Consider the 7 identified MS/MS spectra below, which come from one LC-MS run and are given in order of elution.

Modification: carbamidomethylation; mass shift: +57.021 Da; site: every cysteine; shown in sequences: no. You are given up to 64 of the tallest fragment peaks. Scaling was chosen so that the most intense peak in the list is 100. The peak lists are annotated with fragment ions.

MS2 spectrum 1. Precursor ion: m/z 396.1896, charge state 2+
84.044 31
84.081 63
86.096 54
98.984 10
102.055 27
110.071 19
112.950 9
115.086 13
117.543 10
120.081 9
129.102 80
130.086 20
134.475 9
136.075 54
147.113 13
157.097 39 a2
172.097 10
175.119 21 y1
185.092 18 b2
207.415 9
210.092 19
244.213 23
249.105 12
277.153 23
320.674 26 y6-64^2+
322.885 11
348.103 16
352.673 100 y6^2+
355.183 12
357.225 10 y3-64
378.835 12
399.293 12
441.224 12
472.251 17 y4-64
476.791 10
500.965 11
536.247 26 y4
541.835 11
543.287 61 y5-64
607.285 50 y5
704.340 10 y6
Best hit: SPADM[Oxidation]VR
P(correct): 0.99
Chemical formula: C31H54N10O12S
Calculated mass: 790.3643 Da
Stretches of unproven order: D4-V6

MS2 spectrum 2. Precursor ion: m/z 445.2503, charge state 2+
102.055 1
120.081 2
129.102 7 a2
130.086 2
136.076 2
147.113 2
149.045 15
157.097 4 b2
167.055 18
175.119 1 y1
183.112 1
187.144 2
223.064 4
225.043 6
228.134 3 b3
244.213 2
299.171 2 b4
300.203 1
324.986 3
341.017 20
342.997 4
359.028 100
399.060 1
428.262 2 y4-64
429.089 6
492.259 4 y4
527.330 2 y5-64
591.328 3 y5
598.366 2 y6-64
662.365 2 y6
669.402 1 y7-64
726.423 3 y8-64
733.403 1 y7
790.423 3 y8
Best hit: VGAAVVM[Oxidation]AR
P(correct): 0.90
Chemical formula: C37H68N12O11S
Calculated mass: 888.4851 Da
Stretches of unproven order: V6-A8

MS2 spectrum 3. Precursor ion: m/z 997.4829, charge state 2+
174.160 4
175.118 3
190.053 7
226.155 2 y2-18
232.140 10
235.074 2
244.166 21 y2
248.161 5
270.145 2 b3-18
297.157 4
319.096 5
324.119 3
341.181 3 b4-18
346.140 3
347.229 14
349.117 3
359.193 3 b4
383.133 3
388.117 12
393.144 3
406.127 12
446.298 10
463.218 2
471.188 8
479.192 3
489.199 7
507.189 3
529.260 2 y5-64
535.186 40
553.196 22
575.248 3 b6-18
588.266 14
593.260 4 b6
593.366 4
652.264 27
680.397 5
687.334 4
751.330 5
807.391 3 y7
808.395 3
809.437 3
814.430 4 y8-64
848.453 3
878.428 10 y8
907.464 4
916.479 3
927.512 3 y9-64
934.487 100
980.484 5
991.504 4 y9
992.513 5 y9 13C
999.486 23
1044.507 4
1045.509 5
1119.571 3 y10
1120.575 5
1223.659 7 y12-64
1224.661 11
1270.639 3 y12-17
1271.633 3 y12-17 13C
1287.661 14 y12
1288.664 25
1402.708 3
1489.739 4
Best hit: LSSAM[Oxidation]SNPAQIATLM[Oxidation]SDPK
P(correct): 0.90
Chemical formula: C82H140N22O31S2
Calculated mass: 1992.9496 Da
Species: Entamoeba histolytica
Stretches of unproven order: L1-A4, M5-S6, P8-A9, T13-D17, P18-K19

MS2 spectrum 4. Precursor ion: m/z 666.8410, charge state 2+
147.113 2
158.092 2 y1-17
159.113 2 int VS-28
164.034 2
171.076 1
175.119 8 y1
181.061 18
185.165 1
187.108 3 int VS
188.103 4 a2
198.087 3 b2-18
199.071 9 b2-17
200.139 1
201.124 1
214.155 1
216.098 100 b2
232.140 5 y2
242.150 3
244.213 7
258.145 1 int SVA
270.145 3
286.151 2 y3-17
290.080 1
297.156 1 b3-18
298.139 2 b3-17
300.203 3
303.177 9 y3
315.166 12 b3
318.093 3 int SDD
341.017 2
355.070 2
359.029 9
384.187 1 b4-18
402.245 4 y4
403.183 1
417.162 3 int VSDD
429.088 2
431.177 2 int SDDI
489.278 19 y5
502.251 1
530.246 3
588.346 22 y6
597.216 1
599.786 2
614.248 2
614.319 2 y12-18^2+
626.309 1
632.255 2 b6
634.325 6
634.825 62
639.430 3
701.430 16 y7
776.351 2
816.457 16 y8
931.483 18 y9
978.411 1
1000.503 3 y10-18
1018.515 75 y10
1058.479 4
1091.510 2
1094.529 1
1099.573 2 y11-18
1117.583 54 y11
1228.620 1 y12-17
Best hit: SQVSDDIVSVAGR
P(correct): 0.99
Chemical formula: C54H93N17O22
Calculated mass: 1331.6681 Da
Species: Entamoeba histolytica
Stretches of unproven order: S1-Q2

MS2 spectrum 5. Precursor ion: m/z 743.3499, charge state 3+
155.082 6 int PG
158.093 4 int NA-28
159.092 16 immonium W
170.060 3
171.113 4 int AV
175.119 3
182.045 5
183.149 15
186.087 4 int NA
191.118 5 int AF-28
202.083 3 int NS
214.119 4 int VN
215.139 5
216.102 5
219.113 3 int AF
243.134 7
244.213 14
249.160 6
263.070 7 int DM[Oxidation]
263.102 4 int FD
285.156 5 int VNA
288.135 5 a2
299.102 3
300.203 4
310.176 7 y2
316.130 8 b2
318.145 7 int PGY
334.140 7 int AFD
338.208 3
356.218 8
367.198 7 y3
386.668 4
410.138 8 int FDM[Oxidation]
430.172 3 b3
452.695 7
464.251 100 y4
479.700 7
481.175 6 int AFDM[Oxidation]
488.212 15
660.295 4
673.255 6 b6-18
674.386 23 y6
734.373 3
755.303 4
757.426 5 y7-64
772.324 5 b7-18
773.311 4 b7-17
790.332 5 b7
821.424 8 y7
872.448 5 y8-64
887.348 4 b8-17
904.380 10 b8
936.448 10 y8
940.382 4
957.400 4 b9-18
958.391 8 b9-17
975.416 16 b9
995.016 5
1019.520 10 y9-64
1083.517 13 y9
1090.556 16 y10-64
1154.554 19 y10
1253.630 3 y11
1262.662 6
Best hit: WENSSSVNAVAFDM[Oxidation]PIPGYK
P(correct): 0.99
Chemical formula: C100H146N24O32S
Calculated mass: 2227.0256 Da
Species: Entamoeba histolytica
Stretches of unproven order: W1-E2, S4-V7, P15-I16, Y19-K20

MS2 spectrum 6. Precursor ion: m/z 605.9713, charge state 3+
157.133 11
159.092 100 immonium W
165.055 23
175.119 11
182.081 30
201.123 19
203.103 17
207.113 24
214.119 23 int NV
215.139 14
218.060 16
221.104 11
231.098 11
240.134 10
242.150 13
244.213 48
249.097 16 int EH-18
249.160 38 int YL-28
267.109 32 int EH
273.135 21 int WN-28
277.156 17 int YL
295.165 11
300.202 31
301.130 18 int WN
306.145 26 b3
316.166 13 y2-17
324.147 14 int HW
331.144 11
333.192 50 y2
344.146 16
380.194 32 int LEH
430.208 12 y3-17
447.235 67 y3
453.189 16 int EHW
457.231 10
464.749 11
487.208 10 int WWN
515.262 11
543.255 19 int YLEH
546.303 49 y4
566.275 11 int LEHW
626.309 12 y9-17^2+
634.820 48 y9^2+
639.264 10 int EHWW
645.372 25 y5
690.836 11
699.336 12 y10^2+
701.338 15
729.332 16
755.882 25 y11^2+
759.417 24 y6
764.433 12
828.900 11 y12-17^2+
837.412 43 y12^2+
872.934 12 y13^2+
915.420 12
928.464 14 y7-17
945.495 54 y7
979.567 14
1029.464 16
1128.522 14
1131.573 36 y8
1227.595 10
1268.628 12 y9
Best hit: AAYLEHWWNVVNWK
P(correct): 0.99
Chemical formula: C89H118N22O20
Calculated mass: 1814.8893 Da
Species: Entamoeba histolytica
Stretches of unproven order: W13-K14

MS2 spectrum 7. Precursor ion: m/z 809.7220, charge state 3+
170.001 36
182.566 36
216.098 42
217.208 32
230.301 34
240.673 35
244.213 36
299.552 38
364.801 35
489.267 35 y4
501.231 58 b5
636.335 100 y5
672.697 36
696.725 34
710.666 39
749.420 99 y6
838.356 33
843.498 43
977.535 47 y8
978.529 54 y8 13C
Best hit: DATNVDNCFLQTAEVIFENVK
P(correct): 0.90
Chemical formula: C105H163N27O37S
Calculated mass: 2426.1424 Da
Stretches of unproven order: D1-V5, D6-A13, E14-V15, E18-K21

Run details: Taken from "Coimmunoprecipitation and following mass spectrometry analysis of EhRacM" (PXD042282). Organism(s): Entamoeba histolytica HM-1:IMSS. Recorded for this sample: strain: HM-1:IMSS; material: trophozoites; genotype: HA-EhRacM overexpression; treatment: DSP crosslinking; medium: BIS medium; extract: anti-HA co-immunoprecipitation eluate. Peptides were produced with trypsin as the protease. Data were collected on Orbitrap Fusion Lumos.